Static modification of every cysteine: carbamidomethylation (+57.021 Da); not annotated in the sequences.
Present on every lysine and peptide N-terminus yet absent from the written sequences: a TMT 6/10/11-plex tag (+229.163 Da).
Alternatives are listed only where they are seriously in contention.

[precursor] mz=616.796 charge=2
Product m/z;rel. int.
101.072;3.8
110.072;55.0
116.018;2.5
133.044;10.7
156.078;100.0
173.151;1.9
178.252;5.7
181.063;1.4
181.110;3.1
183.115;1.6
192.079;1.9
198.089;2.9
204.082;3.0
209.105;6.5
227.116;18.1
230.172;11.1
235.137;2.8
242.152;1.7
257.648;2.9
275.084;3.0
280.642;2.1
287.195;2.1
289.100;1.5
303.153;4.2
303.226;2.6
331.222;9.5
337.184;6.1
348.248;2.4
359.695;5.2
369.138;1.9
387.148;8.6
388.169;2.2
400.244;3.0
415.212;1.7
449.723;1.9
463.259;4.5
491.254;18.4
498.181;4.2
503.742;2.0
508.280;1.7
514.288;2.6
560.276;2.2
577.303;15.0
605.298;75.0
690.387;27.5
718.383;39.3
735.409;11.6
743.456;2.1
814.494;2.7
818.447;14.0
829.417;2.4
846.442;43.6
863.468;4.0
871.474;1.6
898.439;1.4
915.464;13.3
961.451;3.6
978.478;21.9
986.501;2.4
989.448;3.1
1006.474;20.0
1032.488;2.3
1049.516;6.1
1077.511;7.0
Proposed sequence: TCNLQCAH [secure, 99%]
Modifications: only the fixed ones
Formula: C46[13C]4H82N15[15N]O16S2
Monoisotopic mass: 1231.5641 Da
Backbone bonds with an ion: 7 of 7
Taxon: Desulfitobacterium hafniense
Ion assignments: 101.072 [immonium Q], 110.072 [immonium H], 133.044 [immonium C(cam)], 156.078 [y1], 209.105 [y2-H2O], 227.116 [y2], 230.172 [intact tag], 242.152 [int LQ], 275.084 [int CN], 289.100 [int QC], 303.226 [a1], 331.222 [b1], 369.138 [y3-H2O], 387.148 [y3], 388.169 [int CNL], 463.259 [a2], 491.254 [b2], 498.181 [y4-NH3], 577.303 [a3], 605.298 [b3], 690.387 [a4], 718.383 [b4], 818.447 [a5], 829.417 [b5-NH3], 846.442 [b5], 978.478 [a6], 989.448 [b6-NH3], 1006.474 [b6], 1049.516 [a7], 1077.511 [b7]

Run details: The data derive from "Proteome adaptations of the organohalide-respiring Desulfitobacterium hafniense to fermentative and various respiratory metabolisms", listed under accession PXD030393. In terms of species, the sample is from Desulfitobacterium hafniense DCB-2. Sample details: strain: DCB-2; material: cells; extract: OFF-Gel peptide fraction; fraction: 10. Digested with trypsin. For these measurements the instrument was Orbitrap Fusion Lumos and fragmentation was done by HCD.